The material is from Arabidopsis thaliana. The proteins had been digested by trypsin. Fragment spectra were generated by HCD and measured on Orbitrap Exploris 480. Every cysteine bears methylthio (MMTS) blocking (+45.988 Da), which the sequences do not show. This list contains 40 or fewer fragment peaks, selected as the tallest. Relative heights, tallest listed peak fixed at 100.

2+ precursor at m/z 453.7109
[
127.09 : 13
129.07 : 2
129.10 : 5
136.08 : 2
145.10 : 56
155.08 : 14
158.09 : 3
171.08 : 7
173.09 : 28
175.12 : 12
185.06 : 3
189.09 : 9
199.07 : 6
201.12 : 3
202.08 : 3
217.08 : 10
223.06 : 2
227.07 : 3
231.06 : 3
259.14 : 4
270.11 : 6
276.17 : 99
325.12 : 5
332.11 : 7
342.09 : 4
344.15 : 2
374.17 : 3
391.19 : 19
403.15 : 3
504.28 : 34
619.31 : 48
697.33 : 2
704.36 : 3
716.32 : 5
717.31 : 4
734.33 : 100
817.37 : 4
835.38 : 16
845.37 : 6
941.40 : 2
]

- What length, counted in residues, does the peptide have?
  Residues: 8.

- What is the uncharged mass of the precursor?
  From (m/z − 1.00728) × 2 we get 905.407 Da.

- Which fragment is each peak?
  145.10: a2
155.08: b2-H2O
158.09: y1-NH3
173.09: b2
175.12: y1
189.09: internal TD-CO
199.07: internal TD-H2O
217.08: internal TD
231.06: internal DD
259.14: y2-NH3
270.11: b3-H2O
276.17: y2
332.11: internal TDD
344.15: internal DDL
374.17: y3-NH3
391.19: y3
403.15: b4
504.28: y4
619.31: y5
716.32: y6-H2O
717.31: y6-NH3
734.33: y6
817.37: y7-H2O
835.38: y7

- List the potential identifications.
  ATDDLDTR (99%)

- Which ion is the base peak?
  m/z 734.33: y6, the last 6 residues (DDLDTR), charge 1+.

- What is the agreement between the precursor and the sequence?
  Error -2.0 ppm vs. calculated m/z 453.7118.

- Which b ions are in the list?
  b2 and b4.